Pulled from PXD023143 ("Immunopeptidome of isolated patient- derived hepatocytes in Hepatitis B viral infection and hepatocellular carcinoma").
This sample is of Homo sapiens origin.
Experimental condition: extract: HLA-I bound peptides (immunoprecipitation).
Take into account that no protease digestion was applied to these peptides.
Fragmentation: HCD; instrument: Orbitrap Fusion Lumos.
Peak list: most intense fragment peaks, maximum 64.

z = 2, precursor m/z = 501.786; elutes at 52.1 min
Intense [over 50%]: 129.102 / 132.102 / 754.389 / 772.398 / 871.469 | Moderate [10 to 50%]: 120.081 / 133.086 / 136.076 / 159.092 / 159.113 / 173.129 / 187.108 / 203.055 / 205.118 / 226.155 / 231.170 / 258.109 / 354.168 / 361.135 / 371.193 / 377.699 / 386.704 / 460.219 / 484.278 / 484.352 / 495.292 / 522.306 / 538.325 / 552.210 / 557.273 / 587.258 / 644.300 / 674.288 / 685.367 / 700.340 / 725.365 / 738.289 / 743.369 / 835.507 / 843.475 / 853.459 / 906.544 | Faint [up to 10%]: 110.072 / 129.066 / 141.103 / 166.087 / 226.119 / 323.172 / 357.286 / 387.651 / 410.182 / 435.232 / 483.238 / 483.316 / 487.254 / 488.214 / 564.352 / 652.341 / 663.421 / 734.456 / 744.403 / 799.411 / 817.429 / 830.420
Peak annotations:
- 132.102: y(1)
- 231.170: y(2)
- 226.155: b(2)
- 522.306: b(5)
- 685.367: b(6)
- 772.398: b(7)
- 386.704: b(7) 2+
- 871.469: b(8)
- 754.389: b(7)-H2O
- 377.699: b(7)-H2O 2+
- 853.459: b(8)-H2O
- 744.403: a(7)
- 843.475: a(8)
- 323.172: internal PPQ
- 460.219: internal PQAY
- 557.273: internal PPQAY
- 644.300: internal PPQAYS
- 136.076: immonium Y
Top candidate: KPPQAYSVL (firm, 99%)
Chemical formula: C47H75N11O13
Monoisotopic mass: 1001.5546 Da
Bonds covered: 5 of 8
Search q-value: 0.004
Organism: Homo sapiens
Precursor neutral mass: 1001.557 Da